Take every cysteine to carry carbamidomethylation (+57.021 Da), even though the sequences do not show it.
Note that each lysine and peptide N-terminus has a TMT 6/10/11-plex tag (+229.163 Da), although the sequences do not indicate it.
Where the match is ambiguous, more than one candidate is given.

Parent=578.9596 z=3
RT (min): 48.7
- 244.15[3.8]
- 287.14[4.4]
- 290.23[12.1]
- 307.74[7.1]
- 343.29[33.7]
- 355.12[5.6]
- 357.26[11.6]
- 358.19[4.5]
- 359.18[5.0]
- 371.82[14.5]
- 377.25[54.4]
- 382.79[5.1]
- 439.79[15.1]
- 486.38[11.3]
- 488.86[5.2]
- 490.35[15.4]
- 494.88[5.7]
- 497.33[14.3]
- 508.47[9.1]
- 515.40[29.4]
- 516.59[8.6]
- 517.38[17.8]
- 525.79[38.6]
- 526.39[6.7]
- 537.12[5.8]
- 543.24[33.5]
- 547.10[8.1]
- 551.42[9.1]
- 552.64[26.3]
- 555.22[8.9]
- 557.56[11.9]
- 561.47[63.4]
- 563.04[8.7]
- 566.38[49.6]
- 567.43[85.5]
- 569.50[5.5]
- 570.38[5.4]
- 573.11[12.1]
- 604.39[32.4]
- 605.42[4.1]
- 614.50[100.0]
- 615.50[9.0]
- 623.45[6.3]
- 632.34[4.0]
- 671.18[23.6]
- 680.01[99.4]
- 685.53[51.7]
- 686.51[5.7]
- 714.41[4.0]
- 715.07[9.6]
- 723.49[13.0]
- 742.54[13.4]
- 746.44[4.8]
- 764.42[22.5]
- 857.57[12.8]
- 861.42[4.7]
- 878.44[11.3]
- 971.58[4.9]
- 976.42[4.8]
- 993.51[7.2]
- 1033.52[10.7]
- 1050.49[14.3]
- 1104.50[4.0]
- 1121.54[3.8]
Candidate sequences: {"TALVAGDNCNLSDR": "confident"}
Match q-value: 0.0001 | Taxon: Homo sapiens | Stretches of unproven order: T1-L3, D13-R14
Marked peaks: 290.23 (y2) | 377.25 (y3) | 490.35 (y4) | 604.39 (y5) | 764.42 (y6) | 382.79 (y6 2+) | 878.44 (y7) | 439.79 (y7 2+) | 993.51 (y8) | 1050.49 (y9) | 525.79 (y9 2+) | 1121.54 (y10) | 561.47 (y10 2+) | 515.40 (b3) | 614.50 (b4) | 685.53 (b5) | 343.29 (b5 2+) | 742.54 (b6) | 371.82 (b6 2+) | 857.57 (b7) | 971.58 (b8) | 486.38 (b8 2+) | 566.38 (b9 2+) | 623.45 (b10 2+) | 680.01 (b11 2+) | 723.49 (b12 2+) | 359.18 (y3-H2O) | 746.44 (y6-H2O) | 861.42 (y7-NH3) | 976.42 (y8-NH3) | 1033.52 (y9-NH3) | 1104.50 (y10-NH3) | 557.56 (b9-H2O 2+) | 671.18 (b11-H2O 2+) | 497.33 (y8 2+ or b3-H2O) | 573.11 (parent-H2O 3+) | 516.59 (b3 M+1) | 605.42 (y5 M+1) | 615.50 (b4 M+1) | 686.51 (b5 M+1)

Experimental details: Biological source: Homo sapiens. Digest: trypsin. Setup: Orbitrap Fusion Lumos, CID. Fragment masses are of low resolution, good to about 0.5 m/z.